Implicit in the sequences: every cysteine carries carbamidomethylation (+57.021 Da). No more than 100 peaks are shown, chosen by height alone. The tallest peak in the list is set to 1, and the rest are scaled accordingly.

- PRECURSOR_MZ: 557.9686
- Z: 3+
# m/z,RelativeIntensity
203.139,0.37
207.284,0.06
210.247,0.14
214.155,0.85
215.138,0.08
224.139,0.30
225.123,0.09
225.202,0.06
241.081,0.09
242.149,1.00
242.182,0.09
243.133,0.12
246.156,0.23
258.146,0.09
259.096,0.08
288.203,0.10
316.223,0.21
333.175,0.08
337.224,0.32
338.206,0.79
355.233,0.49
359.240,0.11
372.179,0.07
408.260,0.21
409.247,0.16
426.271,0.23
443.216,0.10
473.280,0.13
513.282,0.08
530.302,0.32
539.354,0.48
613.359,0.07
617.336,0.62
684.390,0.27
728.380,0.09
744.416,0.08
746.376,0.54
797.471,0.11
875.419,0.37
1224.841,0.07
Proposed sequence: LKELEALEESGNLAR (0.99)
Elemental formula: C71H122N20O26
Explained intensity: 31%
Backbone bonds with an ion: 10 of 14
Precursor neutral mass: 1670.884 Da
Peak labels: 617.336 y6, 746.376 y7, 875.419 y8, 530.302 y5, 684.390 b6, 246.156 y2, 473.280 y4, 797.471 b7, 359.240 y3, 242.182 b2, 728.380 y7-18, 513.282 y5-17, 613.359 b5

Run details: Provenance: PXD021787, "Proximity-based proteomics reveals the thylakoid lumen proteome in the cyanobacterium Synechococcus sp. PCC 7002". Organisms in this study: Synechococcus sp. and Picosynechococcus sp. PCC 7002. The sample: strain: PCC 7002; material: cells; medium: A+ medium, 37 °C, continuous light; treatment: biotin-phenol 2.5 mM 30 min then H2O2 10 mM 1 min (APEX2 labelling); extract: streptavidin enrichment of biotinylated proteins, on-bead trypsin digest. The peptides come from proteins digested with trypsin. Measured on Q Exactive HF-X. Processing: isotope clusters collapsed and converted to charge 1; other peaks left as measured.